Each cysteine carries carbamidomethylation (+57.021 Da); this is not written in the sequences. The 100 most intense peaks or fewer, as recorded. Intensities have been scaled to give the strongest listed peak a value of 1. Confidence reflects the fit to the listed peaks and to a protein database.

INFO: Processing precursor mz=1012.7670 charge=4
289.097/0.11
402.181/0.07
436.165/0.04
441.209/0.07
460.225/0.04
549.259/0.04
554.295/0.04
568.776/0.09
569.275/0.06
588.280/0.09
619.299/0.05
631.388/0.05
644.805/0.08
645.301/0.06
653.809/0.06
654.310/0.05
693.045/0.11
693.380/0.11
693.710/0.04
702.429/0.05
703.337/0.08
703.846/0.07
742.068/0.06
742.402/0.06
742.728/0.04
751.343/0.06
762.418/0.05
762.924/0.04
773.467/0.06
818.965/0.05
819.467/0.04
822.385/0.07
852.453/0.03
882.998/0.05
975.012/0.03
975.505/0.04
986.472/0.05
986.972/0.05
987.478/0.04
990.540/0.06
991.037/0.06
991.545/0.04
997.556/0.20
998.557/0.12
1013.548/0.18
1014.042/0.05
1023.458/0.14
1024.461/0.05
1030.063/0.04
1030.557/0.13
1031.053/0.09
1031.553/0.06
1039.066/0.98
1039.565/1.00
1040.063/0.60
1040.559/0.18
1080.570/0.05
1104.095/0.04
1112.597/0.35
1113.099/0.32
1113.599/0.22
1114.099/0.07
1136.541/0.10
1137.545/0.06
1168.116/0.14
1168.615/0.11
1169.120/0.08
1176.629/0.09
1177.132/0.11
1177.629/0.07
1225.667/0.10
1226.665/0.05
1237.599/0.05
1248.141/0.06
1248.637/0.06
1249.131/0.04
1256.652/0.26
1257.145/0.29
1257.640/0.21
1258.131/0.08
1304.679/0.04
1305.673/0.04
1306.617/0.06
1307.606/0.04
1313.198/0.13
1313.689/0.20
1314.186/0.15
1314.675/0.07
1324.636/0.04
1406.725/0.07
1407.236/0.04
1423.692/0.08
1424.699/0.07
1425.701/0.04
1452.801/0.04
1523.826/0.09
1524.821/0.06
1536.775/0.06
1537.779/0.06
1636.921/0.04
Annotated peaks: 289.10 [internal-CQ] | 402.18 [internal-LCQ] | 436.17 [internal-CQF] | 441.21 [internal-PSQQ] | 460.23 [b4] | 554.30 [internal-PSQQI] | 568.78 [b10++] | 569.28 [b10++ isotope] | 588.28 [b5] | 619.30 [b11++] | 631.39 [y5] | 653.81 [b12-H2O++] | 654.31 [b12-H2O++ isotope] | 693.05 [y19+++] | 693.38 [y19+++ isotope] | 693.71 [y19+++ 2nd isotope] | 702.43 [y6] | 703.34 [b13-H2O++] | 742.07 [y20+++] | 742.40 [y20+++ isotope] | 751.34 [b6] | 762.42 [y14++] | 762.92 [y14++ isotope] | 773.47 [y7] | 818.97 [y15++] | 819.47 [y15++ isotope] | 822.39 [b7] | 883.00 [y16++] | 986.47 [b17++] | 986.97 [b17++ isotope] | 987.48 [b17++ 2nd isotope] | 990.54 [y18++] | 991.04 [y18++ isotope] | 991.55 [y18++ 2nd isotope] | 997.56 [y9] | 998.56 [y9 isotope] | 1023.46 [b9] | 1024.46 [b9 isotope] | 1030.06 [y19-H2O++] | 1030.56 [y19-NH3++] | 1031.05 [y19-NH3++ isotope] | 1031.55 [y19-NH3++ 2nd isotope] | 1039.07 [y19++] | 1039.57 [y19++ isotope] | 1040.06 [y19++ 2nd isotope] | 1040.56 [y19++ 3rd isotope] | 1104.10 [y20-NH3++] | 1112.60 [y10] | 1113.60 [y10 isotope] | 1136.54 [b10] | 1137.55 [b10 isotope] | 1168.12 [y21-NH3++] | 1168.62 [y21-NH3++ isotope] | 1169.12 [y21-NH3++ 2nd isotope] | 1176.63 [y21++] | 1177.13 [y21++ isotope] | 1177.63 [y21++ 2nd isotope] | 1225.67 [y11] | 1226.67 [y11 isotope] | 1237.60 [b11] | 1248.14 [y22-NH3++] | 1248.64 [y22-NH3++ isotope] | 1249.13 [y22-NH3++ 2nd isotope] | 1256.65 [y22++] | 1257.15 [y22++ isotope] | 1257.64 [y22++ 2nd isotope] | 1304.68 [y23-NH3++] | 1306.62 [b12-H2O] | 1313.20 [y23++] | 1313.69 [y23++ isotope] | 1314.19 [y23++ 2nd isotope] | 1324.64 [b12] | 1423.69 [b13] | 1424.70 [b13 isotope] | 1425.70 [b13 2nd isotope] | 1452.80 [y13] | 1523.83 [y14] | 1524.82 [y14 isotope] | 1536.78 [b14] | 1537.78 [b14 isotope] | 1636.92 [y15]
Proposed peptide: KEMAQYASNITSVLCQFPSQQIANILDSHAATLNRK, probability 99%
Modified residues: only the fixed ones | Elemental formula: C174H283N51O56S2 | Theoretical neutral mass: 4047.0306 Da | Error: +2.0 ppm | Explained intensity: 87% | Bond coverage: 24 of 35 | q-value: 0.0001 | Source protein: Acetyl-CoA carboxylase 1 (ACACA, Q13085) | Location: 920-955 | Protein's organism: Homo sapiens

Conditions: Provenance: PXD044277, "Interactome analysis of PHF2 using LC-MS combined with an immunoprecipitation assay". Species of origin: Homo sapiens. The sample: strain: HepG2; material: cells; genotype: overexpression of Flag/SBP-tagged PHF2; extract: streptavidin affinity pull-down; treatment: bait: Flag/SBP-PHF2. enzyme=trypsin. Note that the data were acquired on Q Exactive with HCD fragmentation.